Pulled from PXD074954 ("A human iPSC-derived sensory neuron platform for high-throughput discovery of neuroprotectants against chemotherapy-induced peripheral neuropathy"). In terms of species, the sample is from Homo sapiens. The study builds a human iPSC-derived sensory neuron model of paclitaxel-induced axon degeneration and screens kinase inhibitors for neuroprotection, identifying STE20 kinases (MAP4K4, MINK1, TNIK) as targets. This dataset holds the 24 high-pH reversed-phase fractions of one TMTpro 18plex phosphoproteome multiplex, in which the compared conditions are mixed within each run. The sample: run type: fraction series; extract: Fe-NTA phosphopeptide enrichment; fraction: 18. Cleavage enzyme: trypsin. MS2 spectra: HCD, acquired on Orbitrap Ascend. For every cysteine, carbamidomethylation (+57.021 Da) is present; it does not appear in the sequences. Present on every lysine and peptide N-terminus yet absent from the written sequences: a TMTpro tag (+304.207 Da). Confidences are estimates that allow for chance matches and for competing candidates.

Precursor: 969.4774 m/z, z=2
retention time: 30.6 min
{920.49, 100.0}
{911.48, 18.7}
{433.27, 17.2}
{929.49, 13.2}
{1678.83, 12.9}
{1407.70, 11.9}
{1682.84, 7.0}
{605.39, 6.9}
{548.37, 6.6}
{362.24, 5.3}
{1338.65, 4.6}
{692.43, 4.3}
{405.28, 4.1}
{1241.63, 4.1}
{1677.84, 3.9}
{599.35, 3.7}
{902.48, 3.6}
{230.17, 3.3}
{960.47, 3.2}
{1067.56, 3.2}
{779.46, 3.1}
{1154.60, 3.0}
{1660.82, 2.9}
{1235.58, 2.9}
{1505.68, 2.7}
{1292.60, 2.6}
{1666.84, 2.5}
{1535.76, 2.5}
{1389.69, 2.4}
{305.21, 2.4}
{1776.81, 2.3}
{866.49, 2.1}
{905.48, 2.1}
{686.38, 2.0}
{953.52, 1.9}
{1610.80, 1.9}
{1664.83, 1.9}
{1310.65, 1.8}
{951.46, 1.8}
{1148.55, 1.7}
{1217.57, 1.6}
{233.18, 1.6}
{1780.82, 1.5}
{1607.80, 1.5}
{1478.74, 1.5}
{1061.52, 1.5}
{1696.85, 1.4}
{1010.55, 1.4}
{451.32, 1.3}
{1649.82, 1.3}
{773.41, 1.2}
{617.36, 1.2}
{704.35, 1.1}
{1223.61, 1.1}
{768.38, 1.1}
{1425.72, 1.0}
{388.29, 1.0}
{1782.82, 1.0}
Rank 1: GAPS(ph)SSGGSSSSGPK
Confidence in the match: uncertain
Other contenders: GAPSS(ph)SGGSSSSGPK, uncertain
The peaks do not settle the modification site.
Protein match: Serine/threonine-protein kinase DCLK2 (DCLK2, Q8N568); Position in protein: 26-40
Ions assigned for the leading candidate: 305.21 [cleaved tag], 362.24 [b1], 405.28 [a2], 433.27 [b2], 451.32 [y1], 548.37 [y2], 599.35 [b4-H3PO4], 605.39 [y3], 686.38 [b5-H3PO4], 692.43 [y4], 704.35 [y13-H3PO4²⁺], 773.41 [b6-H3PO4], 779.46 [y5], 866.49 [y6], 920.49 [precursor-H3PO4²⁺], 953.52 [y7], 960.47 [precursor-H2O²⁺], 1010.55 [y8], 1061.52 [b10-H3PO4], 1067.56 [y9], 1148.55 [b11-H3PO4], 1154.60 [y10], 1223.61 [y11-H2O], 1235.58 [b12-H3PO4], 1241.63 [y11], 1292.60 [b13-H3PO4], 1310.65 [y12-H3PO4], 1407.70 [y13-H3PO4], 1478.74 [y14-H3PO4], 1505.68 [y13]